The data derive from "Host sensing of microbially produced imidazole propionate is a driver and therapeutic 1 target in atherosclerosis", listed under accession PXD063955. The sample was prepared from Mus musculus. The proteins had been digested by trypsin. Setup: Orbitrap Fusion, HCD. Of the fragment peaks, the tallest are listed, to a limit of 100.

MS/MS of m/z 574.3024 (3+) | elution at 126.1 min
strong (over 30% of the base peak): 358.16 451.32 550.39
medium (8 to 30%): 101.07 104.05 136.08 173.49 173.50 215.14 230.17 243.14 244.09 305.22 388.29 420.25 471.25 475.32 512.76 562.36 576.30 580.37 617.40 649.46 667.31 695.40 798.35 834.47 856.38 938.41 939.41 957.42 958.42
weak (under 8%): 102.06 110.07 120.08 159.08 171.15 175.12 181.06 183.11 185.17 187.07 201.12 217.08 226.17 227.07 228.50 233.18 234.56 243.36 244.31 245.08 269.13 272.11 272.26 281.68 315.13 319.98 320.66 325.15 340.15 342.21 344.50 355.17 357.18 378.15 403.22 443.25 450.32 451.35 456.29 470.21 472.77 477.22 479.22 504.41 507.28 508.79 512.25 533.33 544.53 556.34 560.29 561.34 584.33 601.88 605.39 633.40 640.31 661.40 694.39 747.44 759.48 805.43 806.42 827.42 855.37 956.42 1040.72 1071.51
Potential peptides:
  LEDLLQDAQDEK(+304.21) - 0.99
Modifications: a TMTpro tag on K12 | Elemental formula: C67[13C]7H122N16[15N]2O28 | Cleavages seen: 8 of 11 | Taxon: Mus musculus | Precursor neutral mass: 1719.885 Da | Order not shown by the fragments: L1-E2, Q6-D7, A8-Q9
Peak labels: {"101.07": "imm(Q)", "102.06": "imm(E)", "215.14": "a2", "226.17": "y1++", "243.14": "b2", "281.68": "y2-H2O++", "305.22": "cleaved tag", "315.13": "internal QDA", "340.15": "b3-H2O", "342.21": "internal DLL", "357.18": "internal LQD", "358.16": "b3", "403.22": "y4-H2O++", "451.32": "y1", "471.25": "b4", "556.34": "a5", "560.29": "y7-H2O++", "562.36": "y2-H2O", "580.37": "y2", "584.33": "b5", "694.39": "b6-H2O", "695.40": "y3", "806.42": "y4-NH3", "827.42": "b7"}